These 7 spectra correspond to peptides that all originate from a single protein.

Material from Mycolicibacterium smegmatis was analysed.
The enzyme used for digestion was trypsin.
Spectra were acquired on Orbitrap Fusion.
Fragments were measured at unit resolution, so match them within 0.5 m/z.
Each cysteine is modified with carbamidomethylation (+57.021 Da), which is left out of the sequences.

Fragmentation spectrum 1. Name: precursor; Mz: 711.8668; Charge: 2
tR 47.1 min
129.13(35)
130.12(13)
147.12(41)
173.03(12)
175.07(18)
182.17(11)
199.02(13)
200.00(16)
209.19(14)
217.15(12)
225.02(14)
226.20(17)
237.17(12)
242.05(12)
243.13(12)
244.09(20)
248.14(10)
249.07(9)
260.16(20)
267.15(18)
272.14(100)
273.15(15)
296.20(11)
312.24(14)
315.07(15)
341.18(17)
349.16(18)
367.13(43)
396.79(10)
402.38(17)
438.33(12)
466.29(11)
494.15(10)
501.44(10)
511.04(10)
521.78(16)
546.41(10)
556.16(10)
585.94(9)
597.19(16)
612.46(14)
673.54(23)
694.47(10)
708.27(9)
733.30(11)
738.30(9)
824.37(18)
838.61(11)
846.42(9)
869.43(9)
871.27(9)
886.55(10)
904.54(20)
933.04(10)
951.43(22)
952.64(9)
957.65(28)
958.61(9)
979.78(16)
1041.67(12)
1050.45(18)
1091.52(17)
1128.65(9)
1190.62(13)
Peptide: FFSHSDTEVLIK
P(correct): 99%
Competing matches: nothing close
Peak assignments:
129.13(35) (y1-H2O)
130.12(13) (none)
147.12(41) (y1)
173.03(12) (none)
175.07(18) (none)
182.17(11) (none)
199.02(13) (none)
200.00(16) (none)
209.19(14) (none)
217.15(12) (none)
225.02(14) (none)
226.20(17) (none)
237.17(12) (none)
242.05(12) (none)
243.13(12) (none)
244.09(20) (none)
248.14(10) (none)
249.07(9) (none)
260.16(20) (y2)
267.15(18) (a2)
272.14(100) (none)
273.15(15) (none)
296.20(11) (none)
312.24(14) (none)
315.07(15) (none)
341.18(17) (none)
349.16(18) (none)
367.13(43) (none)
396.79(10) (none)
402.38(17) (none)
438.33(12) (none)
466.29(11) (none)
494.15(10) (none)
501.44(10) (none)
511.04(10) (none)
521.78(16) (none)
546.41(10) (none)
556.16(10) (none)
585.94(9) (none)
597.19(16) (none)
612.46(14) (none)
673.54(23) (none)
694.47(10) (none)
708.27(9) (none)
733.30(11) (none)
738.30(9) (none)
824.37(18) (none)
838.61(11) (none)
846.42(9) (none)
869.43(9) (none)
871.27(9) (none)
886.55(10) (none)
904.54(20) (y8)
933.04(10) (none)
951.43(22) (b8)
952.64(9) (none)
957.65(28) (none)
958.61(9) (none)
979.78(16) (none)
1041.67(12) (y9)
1050.45(18) (b9)
1091.52(17) (none)
1128.65(9) (y10)
1190.62(13) (none)

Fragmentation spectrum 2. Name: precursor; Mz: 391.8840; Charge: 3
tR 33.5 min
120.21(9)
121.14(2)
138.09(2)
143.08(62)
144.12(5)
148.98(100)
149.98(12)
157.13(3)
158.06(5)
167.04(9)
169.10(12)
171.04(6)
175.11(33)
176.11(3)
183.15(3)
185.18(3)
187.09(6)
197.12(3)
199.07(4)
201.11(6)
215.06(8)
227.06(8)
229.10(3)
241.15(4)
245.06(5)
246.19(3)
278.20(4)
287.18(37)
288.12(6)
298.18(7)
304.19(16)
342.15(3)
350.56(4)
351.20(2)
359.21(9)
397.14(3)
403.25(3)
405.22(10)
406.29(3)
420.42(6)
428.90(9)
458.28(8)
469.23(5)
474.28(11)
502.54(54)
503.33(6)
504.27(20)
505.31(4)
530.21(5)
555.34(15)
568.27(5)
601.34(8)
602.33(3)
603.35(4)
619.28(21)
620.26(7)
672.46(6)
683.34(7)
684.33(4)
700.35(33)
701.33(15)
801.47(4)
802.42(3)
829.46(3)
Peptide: GLFRPEAVER
P(correct): 99%
Competing matches: nothing close
Peak assignments:
120.21(9) (F immonium)
121.14(2) (none)
138.09(2) (none)
143.08(62) (a2)
144.12(5) (none)
148.98(100) (none)
149.98(12) (none)
157.13(3) (y1-H2O)
158.06(5) (y1-NH3)
167.04(9) (none)
169.10(12) (none)
171.04(6) (b2)
175.11(33) (y1)
176.11(3) (none)
183.15(3) (none)
185.18(3) (none)
187.09(6) (none)
197.12(3) (none)
199.07(4) (none)
201.11(6) (none)
215.06(8) (none)
227.06(8) (none)
229.10(3) (none)
241.15(4) (none)
245.06(5) (none)
246.19(3) (none)
278.20(4) (none)
287.18(37) (y2-NH3)
288.12(6) (none)
298.18(7) (none)
304.19(16) (y2)
342.15(3) (none)
350.56(4) (none)
351.20(2) (none)
359.21(9) (none)
397.14(3) (none)
403.25(3) (y3)
405.22(10) (none)
406.29(3) (none)
420.42(6) (none)
428.90(9) (y7^2)
458.28(8) (none)
469.23(5) (none)
474.28(11) (y4 or b4)
502.54(54) (y8^2)
503.33(6) (none)
504.27(20) (none)
505.31(4) (none)
530.21(5) (none)
555.34(15) (none)
568.27(5) (none)
601.34(8) (none)
602.33(3) (none)
603.35(4) (y5)
619.28(21) (none)
620.26(7) (none)
672.46(6) (none)
683.34(7) (none)
684.33(4) (none)
700.35(33) (y6 or b6)
701.33(15) (none)
801.47(4) (none)
802.42(3) (none)
829.46(3) (none)

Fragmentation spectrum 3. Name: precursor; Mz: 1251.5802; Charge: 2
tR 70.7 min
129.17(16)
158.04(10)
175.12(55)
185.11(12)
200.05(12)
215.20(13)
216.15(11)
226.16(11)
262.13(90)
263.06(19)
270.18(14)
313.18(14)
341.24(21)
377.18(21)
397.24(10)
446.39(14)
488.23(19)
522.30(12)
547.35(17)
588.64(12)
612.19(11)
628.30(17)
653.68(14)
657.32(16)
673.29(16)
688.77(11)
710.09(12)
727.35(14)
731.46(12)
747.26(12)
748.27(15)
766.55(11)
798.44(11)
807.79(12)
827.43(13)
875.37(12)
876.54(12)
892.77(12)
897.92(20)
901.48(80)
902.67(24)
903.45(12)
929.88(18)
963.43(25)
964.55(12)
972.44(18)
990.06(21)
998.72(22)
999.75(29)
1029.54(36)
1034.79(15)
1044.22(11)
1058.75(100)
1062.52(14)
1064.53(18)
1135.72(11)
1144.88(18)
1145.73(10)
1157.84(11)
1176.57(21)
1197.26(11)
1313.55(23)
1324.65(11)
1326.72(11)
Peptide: VDGDPSGVFVTDHFGAPGAETGVDR
P(correct): 99%
Competing matches: nothing close
Peak assignments:
129.17(16) (none)
158.04(10) (none)
175.12(55) (y1)
185.11(12) (none)
200.05(12) (none)
215.20(13) (b2)
216.15(11) (none)
226.16(11) (none)
262.13(90) (none)
263.06(19) (none)
270.18(14) (none)
313.18(14) (none)
341.24(21) (none)
377.18(21) (none)
397.24(10) (none)
446.39(14) (y4)
488.23(19) (none)
522.30(12) (none)
547.35(17) (y5)
588.64(12) (none)
612.19(11) (none)
628.30(17) (b7)
653.68(14) (none)
657.32(16) (y13^2)
673.29(16) (none)
688.77(11) (none)
710.09(12) (none)
727.35(14) (b8)
731.46(12) (none)
747.26(12) (y7)
748.27(15) (none)
766.55(11) (none)
798.44(11) (none)
807.79(12) (none)
827.43(13) (none)
875.37(12) (none)
876.54(12) (none)
892.77(12) (none)
897.92(20) (none)
901.48(80) (y9)
902.67(24) (y9 iso1)
903.45(12) (none)
929.88(18) (none)
963.43(25) (none)
964.55(12) (none)
972.44(18) (y10)
990.06(21) (none)
998.72(22) (none)
999.75(29) (none)
1029.54(36) (y11)
1034.79(15) (none)
1044.22(11) (none)
1058.75(100) (y21^2)
1062.52(14) (none)
1064.53(18) (none)
1135.72(11) (none)
1144.88(18) (none)
1145.73(10) (none)
1157.84(11) (none)
1176.57(21) (y12)
1197.26(11) (none)
1313.55(23) (y13)
1324.65(11) (none)
1326.72(11) (b13)

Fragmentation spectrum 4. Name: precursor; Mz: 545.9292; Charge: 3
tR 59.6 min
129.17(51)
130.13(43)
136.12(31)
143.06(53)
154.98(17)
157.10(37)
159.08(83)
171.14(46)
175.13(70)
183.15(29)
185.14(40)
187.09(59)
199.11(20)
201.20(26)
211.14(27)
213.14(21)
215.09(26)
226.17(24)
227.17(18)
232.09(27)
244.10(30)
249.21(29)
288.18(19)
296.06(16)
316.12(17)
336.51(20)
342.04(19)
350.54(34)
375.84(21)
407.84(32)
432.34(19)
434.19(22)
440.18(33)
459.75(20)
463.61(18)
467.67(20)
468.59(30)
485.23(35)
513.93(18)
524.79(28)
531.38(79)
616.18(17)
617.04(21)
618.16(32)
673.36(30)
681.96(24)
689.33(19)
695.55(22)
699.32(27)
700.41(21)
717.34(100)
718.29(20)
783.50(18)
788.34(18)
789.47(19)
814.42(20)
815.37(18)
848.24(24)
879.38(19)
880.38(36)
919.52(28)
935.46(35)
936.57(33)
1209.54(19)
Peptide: RVDNMTMAWGLEGR
P(correct): 99%
Competing matches: nothing close
Peak assignments:
129.17(51) (a1)
130.13(43) (none)
136.12(31) (none)
143.06(53) (none)
154.98(17) (none)
157.10(37) (y1-H2O)
159.08(83) (W immonium)
171.14(46) (none)
175.13(70) (y1)
183.15(29) (none)
185.14(40) (none)
187.09(59) (none)
199.11(20) (none)
201.20(26) (none)
211.14(27) (none)
213.14(21) (none)
215.09(26) (y2-NH3)
226.17(24) (none)
227.17(18) (none)
232.09(27) (y2)
244.10(30) (none)
249.21(29) (none)
288.18(19) (none)
296.06(16) (none)
316.12(17) (none)
336.51(20) (none)
342.04(19) (none)
350.54(34) (none)
375.84(21) (none)
407.84(32) (none)
432.34(19) (none)
434.19(22) (none)
440.18(33) (none)
459.75(20) (none)
463.61(18) (none)
467.67(20) (none)
468.59(30) (none)
485.23(35) (b4)
513.93(18) (none)
524.79(28) (none)
531.38(79) (y5)
616.18(17) (b5)
617.04(21) (none)
618.16(32) (none)
673.36(30) (none)
681.96(24) (y12-H2O^2)
689.33(19) (a6)
695.55(22) (none)
699.32(27) (b6-H2O or y6-H2O)
700.41(21) (none)
717.34(100) (y6 or b6)
718.29(20) (none)
783.50(18) (none)
788.34(18) (y7)
789.47(19) (none)
814.42(20) (none)
815.37(18) (none)
848.24(24) (b7)
879.38(19) (none)
880.38(36) (none)
919.52(28) (y8 or b8)
935.46(35) (none)
936.57(33) (none)
1209.54(19) (none)

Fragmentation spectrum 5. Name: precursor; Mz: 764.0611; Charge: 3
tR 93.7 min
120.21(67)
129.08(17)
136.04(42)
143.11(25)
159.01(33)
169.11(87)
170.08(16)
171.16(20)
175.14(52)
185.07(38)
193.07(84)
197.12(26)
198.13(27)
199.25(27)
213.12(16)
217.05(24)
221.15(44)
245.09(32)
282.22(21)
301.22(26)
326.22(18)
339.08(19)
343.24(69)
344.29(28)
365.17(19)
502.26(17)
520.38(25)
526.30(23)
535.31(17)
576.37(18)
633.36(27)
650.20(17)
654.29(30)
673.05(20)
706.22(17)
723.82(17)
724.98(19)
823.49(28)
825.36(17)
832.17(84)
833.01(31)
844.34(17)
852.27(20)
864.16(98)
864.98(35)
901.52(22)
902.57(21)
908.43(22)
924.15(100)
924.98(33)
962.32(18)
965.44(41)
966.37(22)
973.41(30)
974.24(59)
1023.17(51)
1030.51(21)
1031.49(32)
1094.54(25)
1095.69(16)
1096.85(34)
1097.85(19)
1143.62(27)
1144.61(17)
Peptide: GYFPVPALTHLEGPYLNM(+15.99)VR
P(correct): 99%
Competing matches: nothing close
Peak assignments:
120.21(67) (F immonium)
129.08(17) (none)
136.04(42) (Y immonium)
143.11(25) (none)
159.01(33) (none)
169.11(87) (none)
170.08(16) (none)
171.16(20) (none)
175.14(52) (y1)
185.07(38) (none)
193.07(84) (a2)
197.12(26) (none)
198.13(27) (none)
199.25(27) (none)
213.12(16) (none)
217.05(24) (none)
221.15(44) (b2)
245.09(32) (none)
282.22(21) (none)
301.22(26) (none)
326.22(18) (none)
339.08(19) (none)
343.24(69) (none)
344.29(28) (none)
365.17(19) (none)
502.26(17) (none)
520.38(25) (none)
526.30(23) (none)
535.31(17) (y4)
576.37(18) (none)
633.36(27) (a6)
650.20(17) (none)
654.29(30) (none)
673.05(20) (y11^2)
706.22(17) (none)
723.82(17) (y12^2)
724.98(19) (none)
823.49(28) (none)
825.36(17) (none)
832.17(84) (none)
833.01(31) (none)
844.34(17) (none)
852.27(20) (none)
864.16(98) (y15^2)
864.98(35) (none)
901.52(22) (none)
902.57(21) (none)
908.43(22) (y7)
924.15(100) (none)
924.98(33) (none)
962.32(18) (y17^2)
965.44(41) (y8)
966.37(22) (y8 iso1)
973.41(30) (none)
974.24(59) (none)
1023.17(51) (none)
1030.51(21) (none)
1031.49(32) (none)
1094.54(25) (y9)
1095.69(16) (y9 iso1)
1096.85(34) (none)
1097.85(19) (none)
1143.62(27) (none)
1144.61(17) (none)

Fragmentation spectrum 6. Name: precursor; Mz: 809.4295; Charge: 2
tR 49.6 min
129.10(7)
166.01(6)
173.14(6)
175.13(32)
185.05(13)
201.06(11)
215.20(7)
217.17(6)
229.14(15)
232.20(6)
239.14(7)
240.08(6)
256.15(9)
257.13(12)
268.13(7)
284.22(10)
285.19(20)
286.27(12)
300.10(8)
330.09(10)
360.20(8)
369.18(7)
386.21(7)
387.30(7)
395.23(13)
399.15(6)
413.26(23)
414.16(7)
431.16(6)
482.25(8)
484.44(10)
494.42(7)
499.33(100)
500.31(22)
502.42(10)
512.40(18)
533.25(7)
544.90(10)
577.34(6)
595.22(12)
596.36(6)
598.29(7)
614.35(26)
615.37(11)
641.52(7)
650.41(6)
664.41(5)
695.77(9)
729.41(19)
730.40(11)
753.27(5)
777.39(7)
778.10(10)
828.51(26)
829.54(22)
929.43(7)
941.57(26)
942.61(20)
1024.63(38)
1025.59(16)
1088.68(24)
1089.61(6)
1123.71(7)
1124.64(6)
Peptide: LDTTVM(+15.99)LVDDPVKR
P(correct): 99%
Competing matches: nothing close
Peak assignments:
129.10(7) (none)
166.01(6) (none)
173.14(6) (none)
175.13(32) (y1)
185.05(13) (none)
201.06(11) (a2)
215.20(7) (none)
217.17(6) (none)
229.14(15) (b2)
232.20(6) (none)
239.14(7) (none)
240.08(6) (none)
256.15(9) (none)
257.13(12) (none)
268.13(7) (none)
284.22(10) (none)
285.19(20) (y2-H2O)
286.27(12) (none)
300.10(8) (none)
330.09(10) (b3)
360.20(8) (none)
369.18(7) (none)
386.21(7) (none)
387.30(7) (none)
395.23(13) (none)
399.15(6) (none)
413.26(23) (b4-H2O)
414.16(7) (none)
431.16(6) (b4)
482.25(8) (y4-NH3)
484.44(10) (none)
494.42(7) (none)
499.33(100) (y4)
500.31(22) (y4 iso1)
502.42(10) (none)
512.40(18) (b5-H2O)
533.25(7) (none)
544.90(10) (y9^2)
577.34(6) (none)
595.22(12) (none)
596.36(6) (none)
598.29(7) (none)
614.35(26) (y5)
615.37(11) (y5 iso1)
641.52(7) (none)
650.41(6) (none)
664.41(5) (none)
695.77(9) (none)
729.41(19) (y6)
730.40(11) (y6 iso1)
753.27(5) (none)
777.39(7) (none)
778.10(10) (none)
828.51(26) (y7)
829.54(22) (none)
929.43(7) (none)
941.57(26) (y8)
942.61(20) (y8 iso1)
1024.63(38) (none)
1025.59(16) (none)
1088.68(24) (y9)
1089.61(6) (y9 iso1)
1123.71(7) (none)
1124.64(6) (none)

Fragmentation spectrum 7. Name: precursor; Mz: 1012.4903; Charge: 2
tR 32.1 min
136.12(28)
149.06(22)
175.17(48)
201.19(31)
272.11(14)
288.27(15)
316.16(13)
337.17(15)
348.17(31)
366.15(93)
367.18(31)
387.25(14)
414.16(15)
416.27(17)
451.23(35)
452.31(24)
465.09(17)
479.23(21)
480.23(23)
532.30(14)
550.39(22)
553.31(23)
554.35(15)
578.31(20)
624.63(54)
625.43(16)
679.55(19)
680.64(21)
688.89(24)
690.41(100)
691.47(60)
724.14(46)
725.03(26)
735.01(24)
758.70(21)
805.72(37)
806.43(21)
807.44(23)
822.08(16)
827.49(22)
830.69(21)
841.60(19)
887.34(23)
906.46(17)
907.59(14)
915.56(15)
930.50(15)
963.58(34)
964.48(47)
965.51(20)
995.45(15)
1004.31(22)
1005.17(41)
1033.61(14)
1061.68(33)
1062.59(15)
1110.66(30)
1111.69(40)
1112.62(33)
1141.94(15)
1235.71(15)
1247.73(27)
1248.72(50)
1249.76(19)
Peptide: YSDIVAQHFGTDHHQIR
P(correct): 99%
Competing matches: nothing close
Peak assignments:
136.12(28) (none)
149.06(22) (none)
175.17(48) (y1)
201.19(31) (none)
272.11(14) (none)
288.27(15) (y2)
316.16(13) (none)
337.17(15) (none)
348.17(31) (b3-H2O)
366.15(93) (b3)
367.18(31) (b3 iso1)
387.25(14) (none)
414.16(15) (none)
416.27(17) (y3)
451.23(35) (none)
452.31(24) (none)
465.09(17) (none)
479.23(21) (b4)
480.23(23) (none)
532.30(14) (none)
550.39(22) (a5)
553.31(23) (y4)
554.35(15) (none)
578.31(20) (b5)
624.63(54) (y10^2)
625.43(16) (none)
679.55(19) (none)
680.64(21) (none)
688.89(24) (none)
690.41(100) (y5)
691.47(60) (none)
724.14(46) (y12^2)
725.03(26) (none)
735.01(24) (none)
758.70(21) (none)
805.72(37) (y6)
806.43(21) (none)
807.44(23) (none)
822.08(16) (none)
827.49(22) (none)
830.69(21) (none)
841.60(19) (none)
887.34(23) (none)
906.46(17) (y7)
907.59(14) (none)
915.56(15) (none)
930.50(15) (none)
963.58(34) (y8)
964.48(47) (none)
965.51(20) (none)
995.45(15) (none)
1004.31(22) (none)
1005.17(41) (none)
1033.61(14) (none)
1061.68(33) (b9)
1062.59(15) (b9 iso1)
1110.66(30) (y9)
1111.69(40) (none)
1112.62(33) (none)
1141.94(15) (none)
1235.71(15) (none)
1247.73(27) (y10)
1248.72(50) (none)
1249.76(19) (none)

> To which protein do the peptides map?
asparagine synthase (glutamine-hydrolyzing) (MSMEI_2532, I7FBU9).

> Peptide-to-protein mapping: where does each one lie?
FFSHSDTEVLIK (95-106), YSDIVAQHFGTDHHQIR (308-324), VDGDPSGVFVTDHFGAPGAETGVDR (423-447), LDTTVMLVDDPVKR (451-464), RVDNMTMAWGLEGR (464-477), GYFPVPALTHLEGPYLNMVR (524-543), GLFRPEAVER (555-564).

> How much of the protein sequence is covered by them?
In residues: 111 of 601, or 18%.